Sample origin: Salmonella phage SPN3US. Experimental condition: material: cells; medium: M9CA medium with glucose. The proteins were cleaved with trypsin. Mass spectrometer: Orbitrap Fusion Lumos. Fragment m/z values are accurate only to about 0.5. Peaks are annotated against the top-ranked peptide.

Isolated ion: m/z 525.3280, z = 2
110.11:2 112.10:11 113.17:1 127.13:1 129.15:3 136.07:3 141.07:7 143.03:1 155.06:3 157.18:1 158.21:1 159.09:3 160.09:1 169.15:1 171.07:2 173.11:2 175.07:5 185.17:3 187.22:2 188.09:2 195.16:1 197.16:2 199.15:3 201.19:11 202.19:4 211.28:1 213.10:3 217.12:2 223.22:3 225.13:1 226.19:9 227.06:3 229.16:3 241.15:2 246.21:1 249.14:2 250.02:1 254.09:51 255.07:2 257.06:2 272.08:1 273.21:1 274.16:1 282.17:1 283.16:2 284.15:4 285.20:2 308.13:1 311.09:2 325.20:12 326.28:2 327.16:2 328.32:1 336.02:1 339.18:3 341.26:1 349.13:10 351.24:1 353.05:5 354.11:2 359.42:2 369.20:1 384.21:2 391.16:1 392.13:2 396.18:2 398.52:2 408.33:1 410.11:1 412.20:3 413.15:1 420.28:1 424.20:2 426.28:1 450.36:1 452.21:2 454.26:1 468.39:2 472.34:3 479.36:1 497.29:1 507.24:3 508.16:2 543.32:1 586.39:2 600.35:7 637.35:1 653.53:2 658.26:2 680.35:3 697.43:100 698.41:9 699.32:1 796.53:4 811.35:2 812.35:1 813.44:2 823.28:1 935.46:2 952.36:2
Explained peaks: no assignments
Putative peptide: no reliable match